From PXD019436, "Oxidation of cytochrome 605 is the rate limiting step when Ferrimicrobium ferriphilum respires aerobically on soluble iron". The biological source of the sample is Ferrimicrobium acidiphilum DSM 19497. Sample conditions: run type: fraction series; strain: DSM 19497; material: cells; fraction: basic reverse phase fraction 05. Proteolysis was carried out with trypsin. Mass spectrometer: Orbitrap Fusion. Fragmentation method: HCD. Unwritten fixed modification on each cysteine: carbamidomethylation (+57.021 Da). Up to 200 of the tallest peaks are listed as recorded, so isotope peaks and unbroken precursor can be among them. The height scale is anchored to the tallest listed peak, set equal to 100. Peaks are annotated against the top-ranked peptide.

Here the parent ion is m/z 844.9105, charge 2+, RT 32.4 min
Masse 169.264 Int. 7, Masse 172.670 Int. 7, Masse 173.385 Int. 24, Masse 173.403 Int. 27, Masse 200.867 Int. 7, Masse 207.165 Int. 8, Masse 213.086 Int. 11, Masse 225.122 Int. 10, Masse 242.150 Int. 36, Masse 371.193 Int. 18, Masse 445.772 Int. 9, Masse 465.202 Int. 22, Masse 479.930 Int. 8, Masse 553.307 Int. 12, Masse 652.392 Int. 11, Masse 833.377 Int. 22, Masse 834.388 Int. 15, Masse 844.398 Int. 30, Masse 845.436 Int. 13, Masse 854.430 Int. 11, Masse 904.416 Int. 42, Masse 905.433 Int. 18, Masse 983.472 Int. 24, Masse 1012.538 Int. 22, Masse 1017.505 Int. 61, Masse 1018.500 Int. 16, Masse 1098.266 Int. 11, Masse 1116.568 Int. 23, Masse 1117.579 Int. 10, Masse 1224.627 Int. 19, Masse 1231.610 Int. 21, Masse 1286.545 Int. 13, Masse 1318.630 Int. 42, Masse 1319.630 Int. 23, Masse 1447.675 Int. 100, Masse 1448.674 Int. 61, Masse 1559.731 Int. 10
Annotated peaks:
m/z 465.20: y(4)
m/z 833.38: y(7) +RPD
m/z 904.42: y(8) +A
m/z 1017.51: y(9) +I
m/z 1116.57: y(10) +V
m/z 1231.61: y(11) +D
m/z 1318.63: y(12) +S
m/z 1447.68: y(13) +E
m/z 242.15: b(2) +IQ
m/z 371.19: b(3) +E
m/z 1012.54: b(9)
m/z 1224.63: b(11) +PD
m/z 225.12: b(2)-NH3
m/z 213.09: int(PD)
m/z 1018.50: y(9) isotope
m/z 1117.58: y(10) isotope
m/z 1319.63: y(12) isotope
m/z 1448.67: y(13) isotope
Candidates, best first: {"IQESDVIARPDPDSF": 0.99}
Elemental formula: C73H113N19O27 | Cleavages seen: 9 of 14 | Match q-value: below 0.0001 | From protein: Putative glutamine synthetase 2 (glnA2, A0A0D8FVH3) | Protein positions: 68-82 | Species: Ferrimicrobium acidiphilum